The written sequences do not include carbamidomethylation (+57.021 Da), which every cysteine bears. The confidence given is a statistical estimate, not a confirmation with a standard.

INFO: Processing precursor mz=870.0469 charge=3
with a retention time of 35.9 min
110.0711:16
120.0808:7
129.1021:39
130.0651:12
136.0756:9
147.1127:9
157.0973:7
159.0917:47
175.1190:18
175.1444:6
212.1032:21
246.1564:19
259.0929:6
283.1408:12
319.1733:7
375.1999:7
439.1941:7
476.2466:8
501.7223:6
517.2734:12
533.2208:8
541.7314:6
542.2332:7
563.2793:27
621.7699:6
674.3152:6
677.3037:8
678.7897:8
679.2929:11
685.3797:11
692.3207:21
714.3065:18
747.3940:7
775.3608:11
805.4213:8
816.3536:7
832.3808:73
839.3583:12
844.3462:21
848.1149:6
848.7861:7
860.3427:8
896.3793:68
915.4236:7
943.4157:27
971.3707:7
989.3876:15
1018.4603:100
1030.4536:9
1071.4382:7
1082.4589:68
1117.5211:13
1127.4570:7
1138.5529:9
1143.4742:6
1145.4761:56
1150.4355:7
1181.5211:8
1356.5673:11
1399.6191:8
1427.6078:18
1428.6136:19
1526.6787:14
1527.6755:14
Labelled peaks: 175.1190 [y1 +R], 246.1564 [y2 +A], 375.1999 [y3 +E], 476.2466 [y4 +T], 563.2793 [y5 +S], 692.3207 [y6 +E], 839.3583 [y7 +M[Oxidation]], 896.3793 [y8 +G], 1082.4589 [y9 +W], 541.7314 [y9(2+)], 1181.5211 [y10 +V], 157.0973 [b2 +GV], 844.3462 [b7], 943.4157 [b8 +V], 1030.4536 [b9 +S], 1145.4761 [b10 +D], 621.7699 [b11(2+) +P], 1356.5673 [b12 +N], 678.7897 [b12(2+)], 1427.6078 [b13 +A], 714.3065 [b13(2+)], 1526.6787 [b14 +V], 674.3152 [y6-H2O], 775.3608 [y7-CH4SO], 832.3808 [y8-CH4SO], 1018.4603 [y9-CH4SO], 533.2208 [y9-NH3(2+)], 1117.5211 [y10-CH4SO], 1127.4570 [b10-H2O], 129.1021 [a2], 816.3536 [a7], 915.4236 [a8], 1399.6191 [a13], 212.1032 [int(PN)], 259.0929 [int(EE)], 283.1408 [int(PNA)], 439.1941 [int(HVSD)], 110.0711 [imm. H], 136.0756 [imm. Y], 159.0917 [imm. W], 542.2332 [y9(2+) iso1], 679.2929 [b12(2+) iso1], 1428.6136 [b13 iso1], 1527.6755 [b14 iso1]
Sequences that fit:
  GVEEEYHVSDPNAVWGM[Oxidation]ESTEAR [near certain]
Calculated mass: 2607.1184 Da; Error: +0.2 ppm; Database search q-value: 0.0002; Measured neutral mass: 2607.119 Da; Order not fixed by the main ion series: G1-V2, E3-H7

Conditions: This one is from Prevotella intermedia ATCC 25611 = DSM 20706. Cleavage enzyme: trypsin. Acquisition was done on Orbitrap Fusion Lumos.